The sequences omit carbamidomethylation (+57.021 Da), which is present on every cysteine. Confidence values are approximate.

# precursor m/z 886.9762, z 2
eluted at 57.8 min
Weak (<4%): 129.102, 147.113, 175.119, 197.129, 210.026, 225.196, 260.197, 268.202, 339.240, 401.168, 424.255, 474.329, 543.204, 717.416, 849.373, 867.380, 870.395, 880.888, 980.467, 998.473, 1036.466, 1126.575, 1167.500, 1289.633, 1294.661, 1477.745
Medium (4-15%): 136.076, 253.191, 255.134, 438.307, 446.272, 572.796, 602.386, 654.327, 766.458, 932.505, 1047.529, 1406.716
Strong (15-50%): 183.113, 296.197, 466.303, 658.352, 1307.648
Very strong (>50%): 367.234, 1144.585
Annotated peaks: 147.113 [y1 +K]; 260.197 [y2 +L]; 474.329 [y4 +TL]; 602.386 [y6 +GA]; 717.416 [y7 +D]; 932.505 [y10 +GGT]; 1047.529 [y11 +D]; 1144.585 [y12 +P]; 572.796 [y12++]; 1307.648 [y13 +Y]; 654.327 [y13++]; 1406.716 [y14 +V]; 1477.745 [y15 +A]; 183.113 [b2 +[Delta:H(2)C(2)]-VG]; 296.197 [b3 +I]; 367.234 [b4 +A]; 466.303 [b5 +V]; 129.102 [y1-H2O]; 1126.575 [y12-H2O]; 1289.633 [y13-H2O]; 268.202 [a3]; 339.240 [a4]; 438.307 [a5]; 543.204 [internal PDGGTD]; 136.076 [imm. Y]
Matches:
1) [Delta:H(2)C(2)]-VGIAVYPDGGTDGATLLK 90%
Modified residues: an acetaldehyde adduct on the N-terminus
Error: +1.3 ppm
Cleavages seen: 12 of 17
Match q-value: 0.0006
Protein match: Slr1103 protein (slr1103, P72747)
Precursor neutral mass: 1771.938 Da

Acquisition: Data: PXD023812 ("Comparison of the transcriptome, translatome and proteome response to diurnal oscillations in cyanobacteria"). Derived from Synechocystis sp. PCC 6803 substr. GT-I. Sample conditions: strain: PCC 6803 substrain GT-I; material: cells; medium: BG-11; setting: turbidostat photobioreactor, artificial day-night light regime, 7% CO2. Digestion of the proteins employed trypsin. Instrument used: Q Exactive HF. Fragmentation used: HCD.